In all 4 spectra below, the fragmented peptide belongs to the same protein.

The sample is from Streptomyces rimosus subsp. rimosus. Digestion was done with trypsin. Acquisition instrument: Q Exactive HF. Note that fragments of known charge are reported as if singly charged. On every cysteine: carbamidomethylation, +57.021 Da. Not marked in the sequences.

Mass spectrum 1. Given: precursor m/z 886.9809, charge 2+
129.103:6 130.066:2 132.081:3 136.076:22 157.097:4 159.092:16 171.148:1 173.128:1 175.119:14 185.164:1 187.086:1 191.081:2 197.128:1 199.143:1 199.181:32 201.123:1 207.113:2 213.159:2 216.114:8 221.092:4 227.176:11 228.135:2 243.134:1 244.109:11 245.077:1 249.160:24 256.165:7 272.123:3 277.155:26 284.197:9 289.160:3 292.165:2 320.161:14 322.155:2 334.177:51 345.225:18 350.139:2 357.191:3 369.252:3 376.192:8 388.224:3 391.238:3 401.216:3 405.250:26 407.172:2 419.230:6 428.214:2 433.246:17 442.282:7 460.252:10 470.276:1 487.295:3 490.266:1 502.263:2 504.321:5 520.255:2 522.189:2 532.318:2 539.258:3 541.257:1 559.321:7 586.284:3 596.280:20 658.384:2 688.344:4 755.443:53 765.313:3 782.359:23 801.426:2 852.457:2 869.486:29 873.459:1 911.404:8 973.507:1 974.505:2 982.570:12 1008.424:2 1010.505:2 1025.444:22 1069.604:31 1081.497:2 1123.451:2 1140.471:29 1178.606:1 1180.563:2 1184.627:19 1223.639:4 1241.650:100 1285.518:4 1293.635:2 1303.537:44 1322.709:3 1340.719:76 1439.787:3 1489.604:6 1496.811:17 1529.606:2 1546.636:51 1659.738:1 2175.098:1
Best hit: LYGVVGDSLNPVVDAVR (99%)
Marked peaks: 1241.650: y(12) | 1340.719: y(13) | 755.443: y(7) | 334.177: b(3) | 1069.604: y(10) | 869.486: y(8) | 405.250: a(4) | 277.155: b(2) | 249.160: a(2) | 136.076: Imm-Y | 1184.627: y(11) | 345.225: y(3) | 1496.811: y(15) | 433.246: b(4) | 175.119: y(1) | 320.161: int. YGV | 982.570: y(9) | 460.252: y(4) | 256.165: int. GVV | 559.321: y(5) | 129.103: int. GV-CO | 419.230: int. YGVV | 504.321: a(5) | 221.092: int. YG | 1223.639: y(12)-H2O | 157.097: int. GV | 1439.787: y(14) | 1322.709: y(13)-H2O | 272.123: int. VGD | 228.135: int. LN | 532.318: b(5) | 852.457: y(8)-NH3 | 658.384: y(6) | 201.123: int. SL | 171.148: int. VV-CO | 199.143: int. VV | 197.128: int. PV | 173.128: int. SL-CO

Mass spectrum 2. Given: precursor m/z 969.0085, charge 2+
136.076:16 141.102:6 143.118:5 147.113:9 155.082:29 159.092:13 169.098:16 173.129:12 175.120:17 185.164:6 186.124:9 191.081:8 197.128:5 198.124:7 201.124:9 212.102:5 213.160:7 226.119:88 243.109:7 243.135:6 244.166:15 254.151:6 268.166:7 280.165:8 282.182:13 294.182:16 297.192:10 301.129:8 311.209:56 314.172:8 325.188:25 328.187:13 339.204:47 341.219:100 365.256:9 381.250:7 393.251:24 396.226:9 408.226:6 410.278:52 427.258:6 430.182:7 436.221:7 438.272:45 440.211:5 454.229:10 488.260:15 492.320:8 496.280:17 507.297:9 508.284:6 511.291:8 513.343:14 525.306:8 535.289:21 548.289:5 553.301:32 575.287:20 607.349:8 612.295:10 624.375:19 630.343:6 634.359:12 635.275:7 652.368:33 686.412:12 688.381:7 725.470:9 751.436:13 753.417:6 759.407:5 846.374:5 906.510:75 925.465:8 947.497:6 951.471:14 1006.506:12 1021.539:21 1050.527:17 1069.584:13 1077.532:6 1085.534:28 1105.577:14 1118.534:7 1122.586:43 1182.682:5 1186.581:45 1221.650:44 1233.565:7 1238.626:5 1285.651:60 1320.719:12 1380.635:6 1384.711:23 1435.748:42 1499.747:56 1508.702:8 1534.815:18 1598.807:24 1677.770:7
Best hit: GPALVDVVTDPNALSM(ox)PPK (99%)
Marked peaks: 341.219: y(3) | 226.119: b(3) | 906.510: y(9)-CH4SO | 1285.651: y(12) | 311.209: a(4) | 1499.747: y(14) | 410.278: a(5) | 339.204: b(4) | 1186.581: y(11) | 438.272: b(5) | 1221.650: y(12)-CH4SO | 1122.586: y(11)-CH4SO | 1435.748: y(14)-CH4SO | 652.368: b(7) | 553.301: b(6) | 155.082: b(2) | 1085.534: y(10) | 1598.807: y(15) | 1384.711: y(13) | 535.289: b(6)-H2O | 1021.539: y(10)-CH4SO | 575.287: y(5) | 624.375: a(7) | 1534.815: y(15)-CH4SO | 496.280: int. PALVD | 169.098: int. PA | 488.260: y(4) | 244.166: y(2) | 751.436: b(8) | 328.187: int. LVD | 282.182: int. PAL | 173.129: int. VT-CO | 1320.719: y(13)-CH4SO | 634.359: b(7)-H2O | 147.113: y(1) | 201.124: int. VT | 396.226: int. PNAL | 314.172: int. VDV | 525.306: a(6) | 511.291: y(5)-CH4SO | 381.250: int. PALV | 198.124: a(3) | 213.160: int. LV | 141.102: int. PA-CO | 427.258: int. LVDV | 185.164: int. LV-CO | 759.407: y(7) | 212.102: int. PN

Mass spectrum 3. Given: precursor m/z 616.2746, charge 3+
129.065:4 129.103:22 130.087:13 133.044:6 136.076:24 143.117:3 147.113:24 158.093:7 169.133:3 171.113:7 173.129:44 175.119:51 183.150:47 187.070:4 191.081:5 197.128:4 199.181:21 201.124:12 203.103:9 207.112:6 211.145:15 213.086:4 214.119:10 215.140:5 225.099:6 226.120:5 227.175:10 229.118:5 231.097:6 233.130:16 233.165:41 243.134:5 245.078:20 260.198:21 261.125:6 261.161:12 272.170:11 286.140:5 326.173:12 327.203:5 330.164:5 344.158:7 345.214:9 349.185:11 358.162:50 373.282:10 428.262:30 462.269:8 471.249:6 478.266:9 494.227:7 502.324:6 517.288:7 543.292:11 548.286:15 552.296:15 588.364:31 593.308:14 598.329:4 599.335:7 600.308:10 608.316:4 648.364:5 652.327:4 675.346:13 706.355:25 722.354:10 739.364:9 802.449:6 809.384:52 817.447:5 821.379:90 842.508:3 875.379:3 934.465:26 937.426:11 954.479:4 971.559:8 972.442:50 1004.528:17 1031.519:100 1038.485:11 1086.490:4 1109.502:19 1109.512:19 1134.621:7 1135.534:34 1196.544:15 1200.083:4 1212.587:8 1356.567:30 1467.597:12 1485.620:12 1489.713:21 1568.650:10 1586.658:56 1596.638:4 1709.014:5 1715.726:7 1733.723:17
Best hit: LFTECSHYSEMISSR (99%)
Marked peaks: 1586.658: y(13) | 809.384: y(7) | 175.119: y(1) | 972.442: y(8) | 233.165: a(2) | 1356.567: y(11) | 136.076: Imm-Y | 1109.502: y(9) | 1733.723: y(14) | 1196.544: y(10) | 593.308: y(5) | 261.161: b(2) | 1485.620: y(12) | 1467.597: y(12)-H2O | 349.185: y(3) | 722.354: y(6) | 1568.650: y(13)-H2O | 462.269: y(4) | 158.093: y(1)-NH3 | 1715.726: y(14)-H2O | 133.044: Imm-C(cam) | 875.379: b(7)

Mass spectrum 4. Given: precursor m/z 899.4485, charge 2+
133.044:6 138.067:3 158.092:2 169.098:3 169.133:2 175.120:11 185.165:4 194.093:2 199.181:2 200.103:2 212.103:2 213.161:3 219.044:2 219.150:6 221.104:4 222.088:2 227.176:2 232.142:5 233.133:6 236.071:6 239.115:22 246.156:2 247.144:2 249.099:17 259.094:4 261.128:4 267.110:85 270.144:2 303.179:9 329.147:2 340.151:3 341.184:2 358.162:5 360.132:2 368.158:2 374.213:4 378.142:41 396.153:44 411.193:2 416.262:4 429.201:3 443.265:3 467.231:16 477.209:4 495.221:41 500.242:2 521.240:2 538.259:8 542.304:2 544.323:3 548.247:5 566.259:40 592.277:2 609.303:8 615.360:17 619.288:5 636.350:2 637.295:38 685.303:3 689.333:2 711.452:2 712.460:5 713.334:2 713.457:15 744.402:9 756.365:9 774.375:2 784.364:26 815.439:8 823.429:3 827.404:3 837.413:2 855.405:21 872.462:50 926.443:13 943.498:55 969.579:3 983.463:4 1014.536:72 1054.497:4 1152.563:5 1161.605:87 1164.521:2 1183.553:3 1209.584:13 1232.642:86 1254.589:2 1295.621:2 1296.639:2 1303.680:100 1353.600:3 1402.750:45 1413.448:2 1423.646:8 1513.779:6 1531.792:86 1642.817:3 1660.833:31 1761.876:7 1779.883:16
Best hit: HEEVAAFAAGAEAQIAGR (99%)
Marked peaks: 1303.680: y(14) | 1161.605: y(12) | 1531.792: y(16) | 1232.642: y(13) | 267.110: b(2) | 1014.536: y(11) | 943.498: y(10) | 872.462: y(9) | 1402.750: y(15) | 396.153: b(3) | 495.221: b(4) | 378.142: b(3)-H2O | 566.259: b(5) | 637.295: b(6) | 1660.833: y(17) | 784.364: b(7) | 239.115: a(2) | 855.405: b(8) | 249.099: b(2)-H2O | 615.360: y(6) | 926.443: b(9) | 175.120: y(1) | 756.365: a(7) | 303.179: y(3) | 744.402: y(7) | 609.303: a(6) | 815.439: y(8) | 1513.779: y(16)-H2O | 358.162: int. EEV | 232.142: y(2) | 548.247: b(5)-H2O | 619.288: b(6)-H2O | 1054.497: b(11) | 983.463: b(10) | 416.262: y(4) | 259.094: int. EE | 477.209: b(4)-H2O | 340.151: int. EEV-H2O | 429.201: int. EEVA | 827.404: a(8) | 544.323: y(5) | 1642.817: y(17)-H2O | 1183.553: b(12) | 1254.589: b(13) | 592.277: b(12)^2+ | 200.103: int. AQ | 368.158: a(3) | 329.147: int. EAQ | 158.092: y(1)-NH3

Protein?
Pyruvate dehydrogenase (Ubiquinone) (poxB, A0ABY3YVT6).

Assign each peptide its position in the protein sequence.
LYGVVGDSLNPVVDAVR (22-38), HEEVAAFAAGAEAQIAGR (50-67), LFTECSHYSEMISSR (121-135), GPALVDVVTDPNALSMPPK (523-541).

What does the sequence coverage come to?
69 of 580 amino acid residues (12%).